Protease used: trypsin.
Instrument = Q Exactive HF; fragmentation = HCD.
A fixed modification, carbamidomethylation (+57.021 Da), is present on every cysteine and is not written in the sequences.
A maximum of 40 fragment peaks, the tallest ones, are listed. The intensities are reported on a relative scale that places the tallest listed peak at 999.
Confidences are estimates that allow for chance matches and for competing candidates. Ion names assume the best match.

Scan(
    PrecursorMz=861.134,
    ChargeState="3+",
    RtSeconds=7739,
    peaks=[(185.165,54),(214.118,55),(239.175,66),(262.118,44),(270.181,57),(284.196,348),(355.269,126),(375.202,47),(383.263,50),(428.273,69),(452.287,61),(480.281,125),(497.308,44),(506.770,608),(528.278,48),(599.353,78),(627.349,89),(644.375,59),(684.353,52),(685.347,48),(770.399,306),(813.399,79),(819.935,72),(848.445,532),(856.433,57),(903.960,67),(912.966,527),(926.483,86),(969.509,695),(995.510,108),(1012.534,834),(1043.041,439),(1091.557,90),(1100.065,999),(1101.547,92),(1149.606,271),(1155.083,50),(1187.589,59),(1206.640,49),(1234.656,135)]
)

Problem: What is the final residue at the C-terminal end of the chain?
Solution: R = arginine.

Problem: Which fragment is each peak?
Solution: y3 at 428.273; y8 at 1012.534; y8++ at 506.770; y11++ at 685.347; y13++ at 770.399; y14++ at 819.935; y15++ at 848.445; y16++ at 912.966; y17++ at 969.509; y18++ at 1043.041; y19++ at 1100.065; y20++ at 1149.606; y22++ at 1234.656; b3 at 284.196; b4 at 383.263; b5 at 497.308; b6 at 644.375; y8-NH3 at 995.510; y16-H2O++ at 903.960; y19-NH3++ at 1091.557; b5-NH3 at 480.281; b6-NH3 at 627.349; a4 at 355.269; internal-VN at 214.118; internal-NF at 262.118; internal-GLV at 270.181; internal-NFL at 375.202

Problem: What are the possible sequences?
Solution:
1. IGLVNFLEGVGLEIDPNMIERPR - 0.99